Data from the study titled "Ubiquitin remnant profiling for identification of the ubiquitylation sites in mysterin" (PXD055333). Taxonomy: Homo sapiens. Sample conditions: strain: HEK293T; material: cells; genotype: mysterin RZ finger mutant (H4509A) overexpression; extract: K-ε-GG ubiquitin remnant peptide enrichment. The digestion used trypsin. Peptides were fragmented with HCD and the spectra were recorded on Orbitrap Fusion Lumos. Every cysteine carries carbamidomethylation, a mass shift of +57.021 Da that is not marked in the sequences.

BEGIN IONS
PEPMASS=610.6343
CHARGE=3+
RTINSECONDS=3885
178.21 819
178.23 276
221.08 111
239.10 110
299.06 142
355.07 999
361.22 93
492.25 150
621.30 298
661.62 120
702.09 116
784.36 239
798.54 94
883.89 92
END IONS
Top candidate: LTK[GG]NMSGSLYEMVSR [fairly confident]
Calculated mass: 1828.8812 Da | Share of listed intensity explained: 21% | Backbone bonds with an ion: 4 of 14 | From protein: FACT complex subunit SSRP1 (SSRP1, Q08945) | Residues: 302-316 | Neutral mass: 1828.881 Da | Residues the ladder does not order: L1-L9, V13-R15
Assignments:
y3 361.22
y4 492.25
y5 621.30
y6 784.36